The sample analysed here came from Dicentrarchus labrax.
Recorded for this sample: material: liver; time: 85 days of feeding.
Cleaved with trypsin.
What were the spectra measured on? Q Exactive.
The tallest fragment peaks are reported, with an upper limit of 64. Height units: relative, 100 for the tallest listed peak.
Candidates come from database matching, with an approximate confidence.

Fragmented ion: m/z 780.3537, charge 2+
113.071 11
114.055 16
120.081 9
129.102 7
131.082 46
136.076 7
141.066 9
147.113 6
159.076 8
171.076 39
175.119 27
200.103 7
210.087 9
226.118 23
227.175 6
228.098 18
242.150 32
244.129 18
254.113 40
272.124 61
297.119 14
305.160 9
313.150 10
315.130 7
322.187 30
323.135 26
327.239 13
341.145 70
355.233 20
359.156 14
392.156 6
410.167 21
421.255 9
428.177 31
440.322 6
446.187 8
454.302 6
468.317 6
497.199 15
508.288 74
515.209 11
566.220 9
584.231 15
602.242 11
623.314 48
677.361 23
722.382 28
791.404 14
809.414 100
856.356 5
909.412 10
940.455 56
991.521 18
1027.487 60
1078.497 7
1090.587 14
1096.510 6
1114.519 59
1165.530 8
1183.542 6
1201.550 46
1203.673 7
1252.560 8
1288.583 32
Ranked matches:
- [Acetyl]-AGTSSSSMSVDSVFR (prob. 0.99)
Elemental formula: C63H102N18O26S; Backbone bonds with an ion: 14 of 14; Protein match: Glycine N-methyltransferase (gnmt, A0A8P4JUS2); Location: 2-16; Protein's organism: Dicentrarchus labrax; Residues whose order the peaks leave open: none
Explained peaks:
809.414: y7
508.288: y4
341.145: b4-H2O
272.124: b3
1027.487: y9
1114.519: y10
940.455: y8
623.314: y5
131.082: int(GT-CO)
1201.550: y11
254.113: b3-H2O
171.076: b2
1288.583: y12
428.177: b5-H2O
322.187: y2
722.382: y6
175.119: y1
244.129: a3
114.055: b1
359.156: b4
791.404: y7-H2O
602.242: b7-H2O
515.209: b6-H2O
305.160: y2-NH3
421.255: y3
141.066: int(GT-H2O)
120.081: imm(F)
446.187: b5
159.076: int(GT)
1183.542: y11-H2O
1096.510: y10-H2O